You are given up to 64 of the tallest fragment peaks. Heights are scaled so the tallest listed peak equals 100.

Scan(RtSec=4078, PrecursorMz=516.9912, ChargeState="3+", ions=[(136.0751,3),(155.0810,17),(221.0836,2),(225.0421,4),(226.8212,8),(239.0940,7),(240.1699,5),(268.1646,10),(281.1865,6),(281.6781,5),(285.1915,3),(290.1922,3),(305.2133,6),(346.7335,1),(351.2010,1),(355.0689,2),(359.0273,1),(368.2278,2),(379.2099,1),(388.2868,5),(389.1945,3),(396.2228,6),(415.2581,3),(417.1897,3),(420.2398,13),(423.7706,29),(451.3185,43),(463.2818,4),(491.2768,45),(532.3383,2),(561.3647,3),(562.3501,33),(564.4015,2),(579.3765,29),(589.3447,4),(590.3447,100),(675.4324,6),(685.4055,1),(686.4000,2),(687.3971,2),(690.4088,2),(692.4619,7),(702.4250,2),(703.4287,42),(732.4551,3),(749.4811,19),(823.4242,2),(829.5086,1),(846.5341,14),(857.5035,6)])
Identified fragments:
y1+ 451.3185
y2+ 579.3765
y2++ 290.1922
y3+ 692.4619
y3++ 346.7335
y4+ 749.4811
y5+ 846.5341
y5++ 423.7706
b1+ 420.2398
b2+ 491.2768
b3+ 590.3447
b4+ 703.4287
b6+ 857.5035
y2-H2O+ 561.3647
y2-NH3++ 281.6781
y3-NH3+ 675.4324
y4-NH3+ 732.4551
y5-NH3+ 829.5086
y5-NH3++ 415.2581
a2+ 463.2818
a3+ 562.3501
internal-PG 155.0810
internal-IPG 268.1646
internal-PGLQ 396.2228
whole tag 305.2133
Assignment: [+304.2071]-DAVIPGLQK[+304.2071]
Confidence: 50%
Alternatives: [+304.2071]-DAVIPGIQK[+304.2071] - 50%
These differ only by I and L, which have the same mass.

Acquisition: Peptides were produced with trypsin as the protease. For these measurements the instrument was Orbitrap Fusion Lumos.